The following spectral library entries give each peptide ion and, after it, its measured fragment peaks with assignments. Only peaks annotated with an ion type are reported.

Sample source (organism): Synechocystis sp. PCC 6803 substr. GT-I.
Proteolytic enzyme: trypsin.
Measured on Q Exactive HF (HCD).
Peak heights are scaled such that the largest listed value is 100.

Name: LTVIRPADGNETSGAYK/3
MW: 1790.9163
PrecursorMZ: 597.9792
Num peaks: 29
129.103 8 y1-H2O
130.086 4 y1-NH3
136.076 9 Y immonium
147.113 12 y1
187.144 36 a2
197.129 9 b2-H2O
215.139 27 b2
270.194 2 internal-IR
296.197 11 b3-H2O
310.176 15 y2
369.261 3 internal-VIR
381.212 3 y3
438.234 2 y4
525.268 12 y5
626.315 11 y6
674.815 5 y13-NH3^2+
683.324 9 y13^2+
731.357 8 y14-NH3^2+
739.865 40 y14^2+
755.359 3 y7
780.398 4 y15-H2O^2+
780.891 16 y15-NH3^2+
789.400 100 y15^2+
830.917 5 y16-H2O^2+
831.414 9 y16-NH3^2+
831.917 11 y16-NH3^2+ M+1
839.923 57 y16^2+
926.420 4 y9
1209.537 7 y12
Estimated probability: 0.99

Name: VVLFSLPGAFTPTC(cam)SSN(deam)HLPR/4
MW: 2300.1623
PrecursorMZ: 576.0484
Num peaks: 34
171.113 24 internal-TP-CO
171.149 87 a2
175.119 27 y1
181.098 16 internal-TP-H2O
183.149 65 internal-LP-CO
199.108 16 internal-TP
199.145 69 b2
211.144 47 internal-LP
226.119 32 internal-PGA
233.165 27 internal-LF-CO
235.108 12 internal-FS
261.160 26 internal-LF
272.172 61 y2
312.229 20 b3
373.189 12 internal-PGAF
385.257 24 y3
390.518 18 y10^3+
474.238 14 internal-PGAFT
486.224 17 y8^2+
522.315 96 y4
536.747 25 y9^2+
548.263 20 y15^3+
585.272 100 y10^2+
635.797 33 y11^2+
637.344 20 y5
648.232 16 internal-PTC(cam)SSN(deam)
724.374 24 y6
811.408 30 y7
812.881 25 y15-H2O^2+
821.887 28 y15^2+
953.430 13 y8-H2O
971.441 32 y8
1072.483 23 y9
1169.536 53 y10
Estimated probability: 0.99